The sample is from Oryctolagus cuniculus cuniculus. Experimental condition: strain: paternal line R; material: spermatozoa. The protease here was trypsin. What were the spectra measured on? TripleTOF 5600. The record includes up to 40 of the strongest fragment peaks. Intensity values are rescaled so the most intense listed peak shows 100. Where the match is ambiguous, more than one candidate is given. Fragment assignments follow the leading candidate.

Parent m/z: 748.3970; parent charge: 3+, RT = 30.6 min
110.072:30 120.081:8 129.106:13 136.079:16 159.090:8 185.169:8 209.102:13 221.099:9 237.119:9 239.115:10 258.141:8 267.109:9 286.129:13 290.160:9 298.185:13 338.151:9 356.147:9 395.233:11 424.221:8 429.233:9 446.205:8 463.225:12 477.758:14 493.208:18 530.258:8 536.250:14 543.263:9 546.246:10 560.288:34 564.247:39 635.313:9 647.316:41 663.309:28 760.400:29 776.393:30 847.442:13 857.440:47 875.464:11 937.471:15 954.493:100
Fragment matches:
y4+	463.225
y5+	560.288
y6+	647.316
y7+	760.400
y8+	857.440
y8++	429.233
y9+	954.493
y9++	477.758
b7+	776.393
b8+	875.464
y4-NH3+	446.205
y9-NH3+	937.471
internal-EH-CO	239.115
internal-EH	267.109
internal-PEE	356.147
internal-PPLS	395.233
internal-PEEH	493.208
internal-PEEHA	564.247
internal-PEEHAV	663.309
imm. H	110.072
Sequence: IVPEEHAVLVSDPPLSPSSNR (prob. 90%)
Formula: C98H159N27O33 | Calculated mass: 2242.1594 Da | Explained intensity: 71% | Bonds covered: 8 of 20 | Organism: Oryctolagus cuniculus | Precursor neutral mass: 2242.169 Da